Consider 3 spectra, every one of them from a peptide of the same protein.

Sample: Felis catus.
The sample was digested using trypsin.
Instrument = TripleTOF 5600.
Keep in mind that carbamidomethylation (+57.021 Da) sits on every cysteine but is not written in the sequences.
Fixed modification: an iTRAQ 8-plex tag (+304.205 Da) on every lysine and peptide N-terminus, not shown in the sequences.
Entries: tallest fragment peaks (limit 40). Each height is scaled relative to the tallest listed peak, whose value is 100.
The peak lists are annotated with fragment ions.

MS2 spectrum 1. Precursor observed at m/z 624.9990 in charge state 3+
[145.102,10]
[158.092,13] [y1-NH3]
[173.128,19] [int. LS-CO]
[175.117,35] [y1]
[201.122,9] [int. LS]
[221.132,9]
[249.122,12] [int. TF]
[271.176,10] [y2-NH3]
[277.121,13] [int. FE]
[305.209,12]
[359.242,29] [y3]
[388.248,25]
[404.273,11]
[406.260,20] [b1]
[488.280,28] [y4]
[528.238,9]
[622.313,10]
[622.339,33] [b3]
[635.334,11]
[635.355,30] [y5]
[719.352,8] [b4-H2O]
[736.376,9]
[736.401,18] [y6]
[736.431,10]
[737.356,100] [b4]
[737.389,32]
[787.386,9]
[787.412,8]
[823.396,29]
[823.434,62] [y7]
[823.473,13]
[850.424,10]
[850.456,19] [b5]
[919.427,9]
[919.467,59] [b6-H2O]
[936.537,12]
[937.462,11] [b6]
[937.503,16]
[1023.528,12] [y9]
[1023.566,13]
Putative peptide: TTDDLSLSTFEALR, probability 99%

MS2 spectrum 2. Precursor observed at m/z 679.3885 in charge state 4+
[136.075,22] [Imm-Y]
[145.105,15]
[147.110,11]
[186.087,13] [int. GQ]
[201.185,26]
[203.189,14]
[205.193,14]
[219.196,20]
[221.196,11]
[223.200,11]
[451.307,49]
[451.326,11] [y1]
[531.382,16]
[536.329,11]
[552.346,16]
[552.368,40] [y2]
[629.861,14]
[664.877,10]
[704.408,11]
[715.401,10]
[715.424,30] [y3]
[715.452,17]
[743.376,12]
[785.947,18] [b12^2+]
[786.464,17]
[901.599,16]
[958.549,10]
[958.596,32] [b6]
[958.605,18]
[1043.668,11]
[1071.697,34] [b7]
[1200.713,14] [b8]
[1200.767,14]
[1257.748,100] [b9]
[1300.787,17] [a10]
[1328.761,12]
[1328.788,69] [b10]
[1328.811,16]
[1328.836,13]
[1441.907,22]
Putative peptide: RLEVVGLEGAIEMGQIYTK, probability 99%

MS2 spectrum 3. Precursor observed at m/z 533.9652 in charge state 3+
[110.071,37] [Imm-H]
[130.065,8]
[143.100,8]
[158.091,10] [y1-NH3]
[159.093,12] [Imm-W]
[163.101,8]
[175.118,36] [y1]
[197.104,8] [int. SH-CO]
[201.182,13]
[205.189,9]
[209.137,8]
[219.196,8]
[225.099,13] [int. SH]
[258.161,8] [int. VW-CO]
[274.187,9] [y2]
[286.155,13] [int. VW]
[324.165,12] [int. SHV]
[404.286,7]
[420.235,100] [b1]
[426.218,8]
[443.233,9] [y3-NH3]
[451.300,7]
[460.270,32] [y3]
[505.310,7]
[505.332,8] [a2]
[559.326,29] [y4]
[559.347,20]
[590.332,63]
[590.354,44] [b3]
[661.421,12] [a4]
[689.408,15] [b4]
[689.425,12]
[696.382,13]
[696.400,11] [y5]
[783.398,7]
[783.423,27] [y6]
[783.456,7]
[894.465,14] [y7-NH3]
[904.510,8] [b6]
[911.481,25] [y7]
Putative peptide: DIGVQSHVWVR, probability 99%

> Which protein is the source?
Diacylglycerol kinase (DGKA, A0ABI7ZF40).

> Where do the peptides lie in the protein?
DIGVQSHVWVR (301-311), TTDDLSLSTFEALR (391-404), RLEVVGLEGAIEMGQIYTK (690-708).

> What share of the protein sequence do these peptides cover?
Residue count: 44 covered of 772 total (6%).